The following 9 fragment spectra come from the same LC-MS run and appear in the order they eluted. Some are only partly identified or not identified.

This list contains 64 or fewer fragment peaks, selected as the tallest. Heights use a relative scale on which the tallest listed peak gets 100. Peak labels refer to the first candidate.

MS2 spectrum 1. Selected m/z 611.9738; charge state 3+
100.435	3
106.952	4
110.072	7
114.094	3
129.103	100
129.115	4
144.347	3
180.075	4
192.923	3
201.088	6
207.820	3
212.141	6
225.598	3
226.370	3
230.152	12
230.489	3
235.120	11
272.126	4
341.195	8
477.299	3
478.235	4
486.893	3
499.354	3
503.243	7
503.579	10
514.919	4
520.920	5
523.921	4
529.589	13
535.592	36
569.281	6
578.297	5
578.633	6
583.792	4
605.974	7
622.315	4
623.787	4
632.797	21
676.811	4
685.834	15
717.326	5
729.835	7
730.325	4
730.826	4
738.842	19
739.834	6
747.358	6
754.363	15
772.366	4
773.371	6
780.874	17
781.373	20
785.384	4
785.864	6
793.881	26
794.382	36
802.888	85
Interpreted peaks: 129.103 (y1-H2O), 802.888 (y15++), 535.592 (y15+++), 794.382 (y15-NH3++), 793.881 (y15-H2O++), 754.363 (y14++), 685.834 (y13++), 230.152 (b2), 503.579 (y14+++ M+1), 341.195 (y3), 503.243 (y14+++), 605.974 (prec-H2O+++), 110.072 (imm. H), 578.633 (y16+++ M+1), 212.141 (b2-H2O), 578.297 (y16+++)
Top hit: TKPHVNVGTIGHVDHGK + a calcium ion in place of two protons (+37.947 Da) (site open) (30%)

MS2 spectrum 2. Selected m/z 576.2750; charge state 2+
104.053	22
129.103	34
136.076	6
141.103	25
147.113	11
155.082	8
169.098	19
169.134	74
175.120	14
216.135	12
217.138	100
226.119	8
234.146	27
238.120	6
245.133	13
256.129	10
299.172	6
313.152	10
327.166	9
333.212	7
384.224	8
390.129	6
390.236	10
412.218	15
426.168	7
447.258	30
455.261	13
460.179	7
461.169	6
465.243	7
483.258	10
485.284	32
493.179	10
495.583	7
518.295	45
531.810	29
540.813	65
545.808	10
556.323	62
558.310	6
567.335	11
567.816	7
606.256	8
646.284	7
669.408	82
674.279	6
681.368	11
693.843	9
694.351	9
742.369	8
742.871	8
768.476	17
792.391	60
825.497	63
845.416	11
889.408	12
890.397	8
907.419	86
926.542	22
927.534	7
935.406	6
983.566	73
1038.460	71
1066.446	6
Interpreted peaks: 217.138 (a2), 907.419 (y9), 1038.460 (y10), 792.391 (y8), 518.295 (y6), 129.103 (y1-H2O), 447.258 (y5), 234.146 (y2), 104.053 (imm. M), 245.133 (b2), 216.135 (y2-H2O), 889.408 (y9-H2O), 147.113 (y1), 390.236 (y4), 890.397 (y9-NH3), 333.212 (y3), 390.129 (internal DE[-18.0106]Y), 136.076 (imm. Y), 461.169 (internal DE[-18.0106]YA)
Top hit: IMDE[-18.0106]YAGGVSK (80%); or IMD[-18.0106]EYAGGVSK (10%)
Too few site-determining ions to place the modification firmly.

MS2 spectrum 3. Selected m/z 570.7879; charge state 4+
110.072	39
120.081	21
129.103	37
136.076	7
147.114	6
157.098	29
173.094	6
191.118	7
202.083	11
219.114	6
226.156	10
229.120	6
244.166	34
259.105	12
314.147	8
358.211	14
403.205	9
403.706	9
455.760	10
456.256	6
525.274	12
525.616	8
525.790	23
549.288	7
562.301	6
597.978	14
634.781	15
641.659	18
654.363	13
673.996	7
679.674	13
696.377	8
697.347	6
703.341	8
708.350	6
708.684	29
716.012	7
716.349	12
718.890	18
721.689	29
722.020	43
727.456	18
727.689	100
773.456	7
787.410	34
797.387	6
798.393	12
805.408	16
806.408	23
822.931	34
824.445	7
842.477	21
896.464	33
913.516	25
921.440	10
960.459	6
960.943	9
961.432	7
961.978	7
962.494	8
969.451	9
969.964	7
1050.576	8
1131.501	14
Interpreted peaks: 727.689 (y21+++), 110.072 (imm. H), 129.103 (a2), 244.166 (y2), 822.931 (y16++), 787.410 (y15++), 896.464 (y17++), 708.684 (y20+++), 157.098 (b2), 913.516 (y9), 525.790 (y10++), 842.477 (y8), 120.081 (imm. F), 641.659 (y18+++), 727.456 (y7), 597.978 (y17+++), 358.211 (y3), 654.363 (y13++), 679.674 (y19+++), 525.274 (y15+++), 259.105 (internal GSN), 202.083 (internal SN), 226.156 (y2-H2O), 1050.576 (y10), 191.118 (internal FA-CO), 219.114 (internal FA), 147.114 (y1)
Top hit: VGSNMFAHESGIHADGALKNPK (99%)

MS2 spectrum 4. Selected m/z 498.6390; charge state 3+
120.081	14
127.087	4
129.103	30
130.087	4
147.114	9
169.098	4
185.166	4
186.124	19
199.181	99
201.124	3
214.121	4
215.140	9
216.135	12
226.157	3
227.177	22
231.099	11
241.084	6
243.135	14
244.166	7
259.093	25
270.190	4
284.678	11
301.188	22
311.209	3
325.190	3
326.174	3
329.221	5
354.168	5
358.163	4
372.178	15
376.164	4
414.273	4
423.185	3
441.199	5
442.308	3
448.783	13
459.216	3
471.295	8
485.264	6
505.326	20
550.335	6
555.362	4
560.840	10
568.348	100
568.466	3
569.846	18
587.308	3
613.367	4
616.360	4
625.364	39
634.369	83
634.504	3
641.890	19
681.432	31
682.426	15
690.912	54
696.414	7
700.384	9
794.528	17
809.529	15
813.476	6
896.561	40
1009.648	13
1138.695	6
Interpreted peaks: nothing assigned
Top hit: no reliable match

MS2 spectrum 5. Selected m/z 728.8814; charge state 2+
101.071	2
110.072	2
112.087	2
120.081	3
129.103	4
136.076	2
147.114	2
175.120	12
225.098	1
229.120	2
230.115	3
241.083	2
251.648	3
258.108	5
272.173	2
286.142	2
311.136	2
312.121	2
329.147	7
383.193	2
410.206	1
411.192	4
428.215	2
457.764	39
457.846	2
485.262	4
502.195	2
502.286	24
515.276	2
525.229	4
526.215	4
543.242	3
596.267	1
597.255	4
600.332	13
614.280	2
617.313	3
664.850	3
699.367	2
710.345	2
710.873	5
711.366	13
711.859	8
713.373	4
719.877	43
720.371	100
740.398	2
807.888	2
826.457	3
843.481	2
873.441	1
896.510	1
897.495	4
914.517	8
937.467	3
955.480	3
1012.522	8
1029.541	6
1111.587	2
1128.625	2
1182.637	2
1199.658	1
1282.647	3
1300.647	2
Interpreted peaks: 720.371 (prec-NH3++), 719.877 (prec-H2O++), 457.764 (y8++), 502.286 (y4), 600.332 (y11++), 175.120 (y1), 914.517 (y8), 1012.522 (y9-NH3), 329.147 (b3), 1029.541 (y9), 258.108 (b2), 597.255 (b6-NH3), 713.373 (y6-NH3), 485.262 (y4-NH3), 525.229 (b5-H2O), 526.215 (b5-NH3), 897.495 (y8-NH3), 411.192 (b4-NH3), 617.313 (y5), 826.457 (y7-NH3), 664.850 (y12++), 1282.647 (b12), 543.242 (b5), 230.115 (a2), 937.467 (b9-H2O), 955.480 (b9), 843.481 (y7), 710.345 (b7-NH3), 112.087 (imm. R-NH3), 515.276 (y9++), 229.120 (internal ID), 101.071 (a1), 1128.625 (y10), 311.136 (b3-H2O), 286.142 (internal AVD), 312.121 (b3-NH3), 428.215 (b4), 1111.587 (y10-NH3), 1182.637 (y11-NH3), 614.280 (b6), 241.083 (b2-NH3), 410.206 (b4-H2O), 1199.658 (y11), 596.267 (b6-H2O), 896.510 (y8-H2O)
Top hit: QEAVDALIDNGRR (99%)

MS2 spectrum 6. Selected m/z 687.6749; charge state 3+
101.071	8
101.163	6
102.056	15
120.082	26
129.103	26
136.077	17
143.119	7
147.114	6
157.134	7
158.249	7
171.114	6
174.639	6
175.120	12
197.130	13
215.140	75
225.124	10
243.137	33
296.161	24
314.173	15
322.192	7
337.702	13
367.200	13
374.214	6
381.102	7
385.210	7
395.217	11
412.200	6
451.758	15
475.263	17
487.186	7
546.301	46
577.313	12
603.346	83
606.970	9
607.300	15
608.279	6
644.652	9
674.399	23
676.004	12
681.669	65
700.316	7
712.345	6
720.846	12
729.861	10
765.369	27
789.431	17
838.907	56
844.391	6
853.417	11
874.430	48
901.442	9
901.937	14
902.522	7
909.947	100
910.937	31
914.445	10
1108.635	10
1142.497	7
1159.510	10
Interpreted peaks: 909.947 (y17++), 215.140 (a2), 681.669 (prec-H2O+++), 838.907 (y15++), 874.430 (y16++), 546.301 (y5), 243.137 (b2), 765.369 (y14++), 120.082 (imm. F), 296.161 (b3-H2O), 674.399 (y6), 789.431 (y7), 475.263 (y4), 607.300 (y17+++ M+1), 314.173 (b3), 451.758 (y8++), 102.056 (a1), 901.937 (y17-NH3++ M+1), 367.200 (b4-H2O), 337.702 (y6++), 720.846 (y13-H2O++), 175.120 (y1), 395.217 (y7++), 729.861 (y13++), 1159.510 (b11), 225.124 (b2-H2O), 606.970 (y17+++), 901.442 (y17-NH3++), 101.071 (imm. Q), 385.210 (b4), 1142.497 (b11-NH3), 902.522 (y8), 374.214 (y3)
Top hit: ELAAFAQFGSDLDKATQAR, carrying a sodium ion in place of a proton (+21.982 Da) at an undetermined site (90%)

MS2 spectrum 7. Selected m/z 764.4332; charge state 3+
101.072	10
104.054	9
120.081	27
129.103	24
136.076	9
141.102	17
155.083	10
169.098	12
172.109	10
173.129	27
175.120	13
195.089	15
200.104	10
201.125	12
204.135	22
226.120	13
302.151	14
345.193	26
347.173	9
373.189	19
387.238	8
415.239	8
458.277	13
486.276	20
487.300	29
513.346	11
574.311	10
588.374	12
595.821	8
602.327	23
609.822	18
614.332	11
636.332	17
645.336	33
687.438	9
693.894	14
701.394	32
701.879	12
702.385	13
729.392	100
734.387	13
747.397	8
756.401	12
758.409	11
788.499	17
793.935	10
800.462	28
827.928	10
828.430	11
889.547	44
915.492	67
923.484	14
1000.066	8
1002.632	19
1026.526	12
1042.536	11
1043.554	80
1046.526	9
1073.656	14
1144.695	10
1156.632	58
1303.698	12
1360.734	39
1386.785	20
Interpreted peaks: 889.547 (y9), 645.336 (b13++), 129.103 (y1-H2O), 204.135 (y2), 1002.632 (y10), 609.822 (b12++), 636.332 (b13-H2O++), 788.499 (y8), 195.089 (b2), 1073.656 (y11), 702.385 (b14++ M+1), 588.374 (y6), 701.879 (b14++), 1144.695 (y12), 687.438 (y7), 1046.526 (b10)
Top hit: GHVDHGKTTLTAAITTVLATVGK (90%)

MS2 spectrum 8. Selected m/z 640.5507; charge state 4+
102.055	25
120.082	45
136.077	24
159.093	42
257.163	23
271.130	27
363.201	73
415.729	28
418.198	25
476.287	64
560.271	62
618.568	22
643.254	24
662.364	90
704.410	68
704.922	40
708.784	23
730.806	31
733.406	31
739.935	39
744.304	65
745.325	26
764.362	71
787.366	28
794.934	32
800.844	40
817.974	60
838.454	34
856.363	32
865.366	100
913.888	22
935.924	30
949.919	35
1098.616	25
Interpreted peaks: 865.366 (b16++), 662.364 (y5), 363.201 (y3), 744.304 (b14++), 476.287 (y4), 120.082 (imm. F), 159.093 (imm. W), 800.844 (b15++), 856.363 (b16-H2O++), 733.406 (y6), 415.729 (y7++), 102.055 (imm. E), 136.077 (imm. Y), 643.254 (b12++), 708.784 (b13++), 913.888 (b17++)
Top hit: GGTEVHFGEYGLMALEPAWITSR, carrying a calcium ion in place of two protons (+37.947 Da) at an undetermined site (40%)

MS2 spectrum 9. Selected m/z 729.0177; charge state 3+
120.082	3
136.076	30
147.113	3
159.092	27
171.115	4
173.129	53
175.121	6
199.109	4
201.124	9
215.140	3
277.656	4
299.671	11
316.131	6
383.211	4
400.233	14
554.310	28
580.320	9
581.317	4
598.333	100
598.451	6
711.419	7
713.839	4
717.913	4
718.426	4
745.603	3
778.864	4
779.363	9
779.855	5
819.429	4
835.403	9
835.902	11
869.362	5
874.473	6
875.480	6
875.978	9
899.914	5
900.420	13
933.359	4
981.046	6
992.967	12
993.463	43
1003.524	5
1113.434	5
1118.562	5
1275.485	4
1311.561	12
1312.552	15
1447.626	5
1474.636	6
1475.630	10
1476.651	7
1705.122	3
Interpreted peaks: 598.333 (y5), 173.129 (a2), 136.076 (imm. Y), 159.092 (imm. W), 400.233 (y3), 992.967 (y16++), 1311.561 (b11), 835.902 (y14++ M+1), 299.671 (y5++), 1475.630 (b12 M+1), 201.124 (b2), 835.403 (y14++), 580.320 (y5-H2O), 711.419 (y6), 316.131 (internal WE), 1474.636 (b12), 875.480 (y7 M+1), 874.473 (y7), 175.121 (y1), 899.914 (y15++), 1003.524 (y8), 1118.562 (y9), 581.317 (y5-NH3), 383.211 (y3-NH3), 778.864 (y13++), 199.109 (internal PT), 171.115 (internal AV)
Top hit: SIWELMDAVDEYIPTPQR + a sodium ion in place of a proton (+21.982 Da) (site open) (90%)

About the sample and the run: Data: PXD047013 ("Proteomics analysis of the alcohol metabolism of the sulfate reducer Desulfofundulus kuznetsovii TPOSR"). The sample was obtained from Desulfofundulus sp. TPOSR. Sample conditions: strain: TPOSR (DSM 110707); genome: GCF_011393055.1; material: cells; treatment: lactate (20 mM) as electron donor; time: mid-exponential phase. Digest: trypsin. Instrument: Orbitrap Exploris 480; fragmentation: HCD.